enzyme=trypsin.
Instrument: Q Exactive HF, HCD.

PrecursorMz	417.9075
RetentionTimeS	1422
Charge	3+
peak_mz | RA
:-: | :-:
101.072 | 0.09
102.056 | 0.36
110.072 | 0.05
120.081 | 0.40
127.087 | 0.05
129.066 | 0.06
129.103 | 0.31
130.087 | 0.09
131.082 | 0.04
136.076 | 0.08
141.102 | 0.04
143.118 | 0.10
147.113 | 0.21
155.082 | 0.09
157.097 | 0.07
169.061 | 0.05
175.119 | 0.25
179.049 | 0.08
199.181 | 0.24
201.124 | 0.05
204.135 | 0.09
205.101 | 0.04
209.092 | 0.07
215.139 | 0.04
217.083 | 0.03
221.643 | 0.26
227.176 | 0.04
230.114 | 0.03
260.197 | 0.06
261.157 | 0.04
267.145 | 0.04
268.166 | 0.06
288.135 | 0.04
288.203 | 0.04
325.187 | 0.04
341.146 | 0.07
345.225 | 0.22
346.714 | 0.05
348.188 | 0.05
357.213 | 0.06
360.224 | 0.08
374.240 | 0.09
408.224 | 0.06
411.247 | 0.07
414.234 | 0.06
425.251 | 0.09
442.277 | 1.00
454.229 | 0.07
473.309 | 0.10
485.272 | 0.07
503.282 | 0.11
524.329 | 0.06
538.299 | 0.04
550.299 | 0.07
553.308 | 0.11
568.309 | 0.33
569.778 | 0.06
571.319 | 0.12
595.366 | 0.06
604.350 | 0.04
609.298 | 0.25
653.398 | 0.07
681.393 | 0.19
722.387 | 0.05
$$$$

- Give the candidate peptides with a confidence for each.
  KVEGPGIEPGIR (99%)

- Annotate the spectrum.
  102.06,imm E
175.12,y(1)
221.64,y(4)^2
268.17,internal PGI
288.20,y(2)
325.19,internal GPGI
341.15,internal EGPG
345.23,y(3)
357.21,b(3)
414.23,b(4)
425.25,y(4)-NH3
442.28,y(4)
550.30,b(6)-H2O
553.31,y(5)-H2O
568.31,b(6)
571.32,y(5)
653.40,a(7)
681.39,b(7)

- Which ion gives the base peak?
  Peak m/z 442.277 -> y(4): the last 4 residues (PGIR), charge 1+.